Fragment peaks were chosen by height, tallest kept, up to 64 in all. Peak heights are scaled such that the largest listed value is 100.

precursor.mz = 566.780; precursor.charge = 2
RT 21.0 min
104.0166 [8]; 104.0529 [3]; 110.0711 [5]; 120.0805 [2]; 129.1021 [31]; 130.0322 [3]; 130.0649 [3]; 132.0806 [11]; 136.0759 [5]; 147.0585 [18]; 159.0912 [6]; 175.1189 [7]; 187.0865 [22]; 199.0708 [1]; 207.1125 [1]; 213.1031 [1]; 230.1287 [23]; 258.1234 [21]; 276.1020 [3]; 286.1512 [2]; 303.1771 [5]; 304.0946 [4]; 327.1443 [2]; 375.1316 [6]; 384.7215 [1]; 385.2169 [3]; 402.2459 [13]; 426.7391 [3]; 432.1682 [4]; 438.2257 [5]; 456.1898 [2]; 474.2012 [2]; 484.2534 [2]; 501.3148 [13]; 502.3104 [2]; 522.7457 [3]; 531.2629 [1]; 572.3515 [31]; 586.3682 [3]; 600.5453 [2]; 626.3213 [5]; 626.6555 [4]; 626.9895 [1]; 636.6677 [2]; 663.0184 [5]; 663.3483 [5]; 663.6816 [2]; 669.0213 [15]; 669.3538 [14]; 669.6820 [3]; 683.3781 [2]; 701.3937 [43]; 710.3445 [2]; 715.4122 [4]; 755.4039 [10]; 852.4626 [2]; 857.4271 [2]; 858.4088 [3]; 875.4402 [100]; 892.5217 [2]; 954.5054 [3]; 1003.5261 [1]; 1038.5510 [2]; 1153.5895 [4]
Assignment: AWC[Propionamide]EAVVQR - 90%
Mods: propionamide on C3 | Bonds covered: 8 of 8 | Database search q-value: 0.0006 | Order not fixed by the main ion series: none
Interpreted peaks:
- imm. W, 159.09
- y1, 175.12
- a2, 230.13
- b2, 258.12
- internal C[Propionamide]E-CO, 276.10
- y2-NH3, 286.15
- y2, 303.18
- internal C[Propionamide]E, 304.09
- internal C[Propionamide]EA, 375.13
- y3-NH3, 385.22
- y3, 402.25
- b3, 432.17
- y7²⁺, 438.23
- internal C[Propionamide]EAV, 474.20
- y4, 501.31
- y8-NH3²⁺, 522.75
- y8²⁺, 531.26
- y5, 572.35
- y6-H2O, 683.38
- y6, 701.39
- y7-H2O, 857.43
- y7-NH3, 858.41
- y7, 875.44

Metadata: The biological material was derived from Akkermansia muciniphila ATCC BAA-835. Sample conditions: strain: MucT (ATCC BAA-835); material: cells; medium: basal medium; treatment: vehicle control; time: 21 h. Digestion of the proteins employed trypsin. The fragmentation method was HCD, and the measurements were made on Orbitrap Exploris 480.